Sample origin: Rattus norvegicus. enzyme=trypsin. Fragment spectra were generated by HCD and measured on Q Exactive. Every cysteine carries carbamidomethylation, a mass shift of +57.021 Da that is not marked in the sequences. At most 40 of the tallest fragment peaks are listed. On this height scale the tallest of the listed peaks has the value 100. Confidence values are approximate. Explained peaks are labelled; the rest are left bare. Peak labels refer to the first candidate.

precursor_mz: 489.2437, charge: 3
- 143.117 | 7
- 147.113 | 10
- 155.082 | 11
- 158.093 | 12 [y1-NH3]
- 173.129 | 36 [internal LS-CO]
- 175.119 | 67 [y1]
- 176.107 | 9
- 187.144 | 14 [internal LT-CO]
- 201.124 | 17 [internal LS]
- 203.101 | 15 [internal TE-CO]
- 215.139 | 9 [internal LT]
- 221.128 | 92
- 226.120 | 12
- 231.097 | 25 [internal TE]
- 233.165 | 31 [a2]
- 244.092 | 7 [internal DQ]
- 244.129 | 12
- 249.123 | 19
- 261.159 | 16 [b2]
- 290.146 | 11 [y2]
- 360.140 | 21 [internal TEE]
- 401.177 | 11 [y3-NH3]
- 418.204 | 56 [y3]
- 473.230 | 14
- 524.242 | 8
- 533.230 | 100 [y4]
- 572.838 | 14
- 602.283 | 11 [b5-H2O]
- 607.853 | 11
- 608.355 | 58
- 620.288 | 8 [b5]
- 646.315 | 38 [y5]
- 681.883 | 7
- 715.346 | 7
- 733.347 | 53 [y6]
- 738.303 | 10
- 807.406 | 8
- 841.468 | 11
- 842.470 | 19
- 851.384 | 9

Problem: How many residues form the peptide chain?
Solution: A total of 12 residues.

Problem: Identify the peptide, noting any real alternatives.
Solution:
1. FLTEELSLDQDR (confidence 99%)

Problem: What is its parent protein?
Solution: D-dopachrome decarboxylase (Ddt, P80254), residues 84 to 95.

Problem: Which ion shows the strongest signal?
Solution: The peak at m/z 533.230 belongs to y4, i.e. the last 4 residues (DQDR), charge 1+.

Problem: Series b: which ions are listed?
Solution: b2 and b5.